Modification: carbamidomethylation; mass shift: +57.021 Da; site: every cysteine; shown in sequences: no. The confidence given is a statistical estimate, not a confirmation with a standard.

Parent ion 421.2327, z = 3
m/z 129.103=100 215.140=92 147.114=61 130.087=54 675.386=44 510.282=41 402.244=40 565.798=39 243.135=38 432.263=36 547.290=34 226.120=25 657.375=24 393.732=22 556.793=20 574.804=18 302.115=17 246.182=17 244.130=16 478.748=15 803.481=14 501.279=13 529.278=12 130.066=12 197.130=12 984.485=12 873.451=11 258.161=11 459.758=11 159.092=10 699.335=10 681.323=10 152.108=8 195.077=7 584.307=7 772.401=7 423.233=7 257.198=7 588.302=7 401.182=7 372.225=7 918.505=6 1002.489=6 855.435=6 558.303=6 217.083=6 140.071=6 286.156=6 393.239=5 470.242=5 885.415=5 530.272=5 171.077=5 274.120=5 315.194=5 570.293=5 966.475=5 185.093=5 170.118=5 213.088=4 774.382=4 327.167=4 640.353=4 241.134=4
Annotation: [(147.114, "y(1) +K"), (246.182, "y(2) +V"), (432.263, "y(3) +W"), (547.290, "y(4) +D"), (675.386, "y(5) +K"), (803.481, "y(6) +K"), (402.244, "y(6)²⁺"), (918.505, "y(7) +D"), (459.758, "y(7)²⁺"), (510.282, "y(8)²⁺ +T"), (574.804, "y(9)²⁺ +E"), (243.135, "b(2) +LE"), (129.103, "y(1)-H2O"), (130.087, "y(1)-NH3"), (529.278, "y(4)-H2O"), (657.375, "y(5)-H2O"), (393.239, "y(6)-H2O²⁺"), (393.732, "y(6)-NH3²⁺"), (501.279, "y(8)-H2O²⁺"), (565.798, "y(9)-H2O²⁺"), (215.140, "a(2)"), (217.083, "internal TD"), (244.130, "internal DK"), (257.198, "internal KK"), (258.161, "internal WV-CO"), (274.120, "internal DW-CO"), (286.156, "internal WV"), (302.115, "internal DW"), (372.225, "internal DKK"), (401.182, "internal DWV"), (558.303, "internal KKDW"), (159.092, "imm(W)")]
Proposed sequence: LETDKKDWVK (0.99)
Modifications: none; Elemental formula: C57H92N14O18; Bond coverage: 9 of 9; Protein: Exocyst complex component 3 (EXOC3, O60645); Protein positions: 399-408; Observed mass: 1260.676 Da; Order not shown by the fragments: none

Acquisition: Sample source (organism): Homo sapiens. Fragmentation was carried out by HCD.